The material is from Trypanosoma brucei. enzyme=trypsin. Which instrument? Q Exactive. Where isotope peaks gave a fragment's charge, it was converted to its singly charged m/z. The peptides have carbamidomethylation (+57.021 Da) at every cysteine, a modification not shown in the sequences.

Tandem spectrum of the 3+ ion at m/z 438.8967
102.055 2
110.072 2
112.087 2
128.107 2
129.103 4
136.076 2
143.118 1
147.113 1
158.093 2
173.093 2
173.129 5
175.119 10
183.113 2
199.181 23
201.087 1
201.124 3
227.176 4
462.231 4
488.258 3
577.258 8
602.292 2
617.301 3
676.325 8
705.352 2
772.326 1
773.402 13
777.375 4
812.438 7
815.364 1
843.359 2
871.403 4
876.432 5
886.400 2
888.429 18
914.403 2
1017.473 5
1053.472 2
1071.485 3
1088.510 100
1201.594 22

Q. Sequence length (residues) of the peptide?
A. 12 residues.

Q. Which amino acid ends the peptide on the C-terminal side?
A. R, arginine.

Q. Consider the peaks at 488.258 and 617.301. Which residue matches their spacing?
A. The residue mass of glutamate (E) is 129.043, which matches the gap of 129.043.

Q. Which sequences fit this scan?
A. LIAEDREGNAAR (99%)

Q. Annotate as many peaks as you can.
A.
  1088.510 y10+
  199.181 a2+
  1201.594 y11+
  888.429 y8+
  773.402 y7+
  175.119 y1+
  1017.473 y9+
  227.176 b2+
  871.403 y8-NH3+
  488.258 y5+
  1071.485 y10-NH3+
  617.301 y6+
  173.093 int. AE-CO
  102.055 E immonium
  158.093 y1-NH3+
  112.087 R-NH3 immonium
  201.087 int. AE

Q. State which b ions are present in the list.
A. b2.